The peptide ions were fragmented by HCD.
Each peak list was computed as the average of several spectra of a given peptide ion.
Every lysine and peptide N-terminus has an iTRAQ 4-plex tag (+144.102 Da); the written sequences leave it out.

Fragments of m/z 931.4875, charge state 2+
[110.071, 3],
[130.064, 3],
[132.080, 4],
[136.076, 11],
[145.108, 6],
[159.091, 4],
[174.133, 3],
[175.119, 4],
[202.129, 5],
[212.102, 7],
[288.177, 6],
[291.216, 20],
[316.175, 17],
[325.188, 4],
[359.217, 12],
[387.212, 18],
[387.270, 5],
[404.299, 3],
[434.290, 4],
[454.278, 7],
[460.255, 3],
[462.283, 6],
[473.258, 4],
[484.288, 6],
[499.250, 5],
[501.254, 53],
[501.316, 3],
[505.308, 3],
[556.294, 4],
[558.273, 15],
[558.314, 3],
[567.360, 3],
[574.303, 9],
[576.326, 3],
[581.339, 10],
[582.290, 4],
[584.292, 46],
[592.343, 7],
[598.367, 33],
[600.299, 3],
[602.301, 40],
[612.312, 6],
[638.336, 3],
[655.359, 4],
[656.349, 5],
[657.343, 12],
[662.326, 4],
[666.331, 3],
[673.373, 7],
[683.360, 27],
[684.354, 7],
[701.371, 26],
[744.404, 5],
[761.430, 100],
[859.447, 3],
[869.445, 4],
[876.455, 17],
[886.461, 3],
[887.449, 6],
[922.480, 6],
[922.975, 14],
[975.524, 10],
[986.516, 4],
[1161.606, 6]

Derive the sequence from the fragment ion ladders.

Taking the precursor at m/z 931.4875 with its charge of 2+, we get a neutral mass of 1860.960 Da.

With water plus a proton (19.018) as the starting point, the y ladder from the C-terminus reads:
y1 175.119: +156.101 = R
y3 387.270: +212.151 = tentatively L/I + V, order unknown
y4 501.316: +114.046 = N
y5 598.367: +97.051 = P
y6 761.430: +163.063 = Y
y7 876.455: +115.025 = D
y8 975.524: +99.069 = V
y9 1161.606: +186.082 = W
Spacing between the final y ion and MH+: 700.36 = an unresolved gap

We read the b series from the N-terminus, starting from a proton (1.007):
b1 202.129: +201.122 = G with the terminal +144.10
b2 316.175: +114.046 = N
b3 387.212: +71.037 = A
b4 501.254: +114.042 = N
b5 602.301: +101.047 = T
b6 701.371: +99.070 = V
b7 887.449: +186.078 = W
b8 986.516: +99.067 = V

The steps fix GNANTVWVDYPN[212.151]R, where a mass stands for residues that they leave open.

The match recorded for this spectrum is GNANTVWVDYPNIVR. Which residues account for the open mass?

212.151 = IV (calculated 212.152)
The whole peptide comes to 1860.960 Da, against 1860.960 measured.

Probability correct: 99%
Annotation:
- imm(Y), 136.08
- cleaved tag, 145.11
- imm(W), 159.09
- a1, 174.13
- y1, 175.12
- b1, 202.13
- internal PN, 212.10
- a2, 288.18
- b2, 316.18
- internal PNI, 325.19
- a3, 359.22
- b3, 387.21
- y3, 387.27
- a4, 473.26
- y4-NH3, 484.29
- b4, 501.25
- y4, 501.32
- a5, 574.30
- y5-NH3, 581.34
- b5-H2O, 584.29
- y5, 598.37
- b5, 602.30
- a6, 673.37
- b6-H2O, 683.36
- b6-H2O isotope, 684.35
- b6, 701.37
- y6-NH3, 744.40
- y6, 761.43
- a7, 859.45
- b7-H2O, 869.45
- y7, 876.46
- b7, 887.45
- parent-H2O²⁺, 922.48
- parent-NH3²⁺, 922.98
- y8, 975.52
- b8, 986.52
- y9, 1161.61